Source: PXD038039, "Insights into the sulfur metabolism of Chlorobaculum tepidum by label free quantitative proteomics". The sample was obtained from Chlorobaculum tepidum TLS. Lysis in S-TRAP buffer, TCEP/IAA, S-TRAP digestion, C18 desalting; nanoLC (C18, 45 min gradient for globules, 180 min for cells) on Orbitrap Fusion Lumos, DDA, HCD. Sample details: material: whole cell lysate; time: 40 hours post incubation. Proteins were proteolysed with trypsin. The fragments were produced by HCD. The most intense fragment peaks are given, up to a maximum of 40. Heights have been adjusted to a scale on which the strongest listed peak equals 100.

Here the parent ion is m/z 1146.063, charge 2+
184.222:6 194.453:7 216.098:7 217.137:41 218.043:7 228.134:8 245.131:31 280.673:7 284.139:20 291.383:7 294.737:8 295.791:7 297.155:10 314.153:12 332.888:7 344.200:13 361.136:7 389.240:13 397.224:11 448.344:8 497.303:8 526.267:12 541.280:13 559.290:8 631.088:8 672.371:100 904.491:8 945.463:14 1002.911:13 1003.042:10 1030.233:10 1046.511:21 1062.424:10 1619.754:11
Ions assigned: 216.10 [internal QS] | 217.14 [a2] | 228.13 [internal VQ] | 245.13 [b2] | 284.14 [internal PW] | 344.20 [b3] | 389.24 [y3] | 397.22 [internal PWI] | 526.27 [internal PWIE] | 541.28 [b5-H2O] | 559.29 [b5] | 672.37 [b6] | 945.46 [y8] | 1046.51 [y9] | 1619.75 [b16]
Match: MLVQSIGSNESVTGTDPWIEK (prob. 90%)
Mods: none
Elemental formula: C99H159N25O35S
Intensity explained: 67%
Bonds covered: 8 of 20
Species: Chlorobaculum tepidum
Measured neutral mass: 2290.111 Da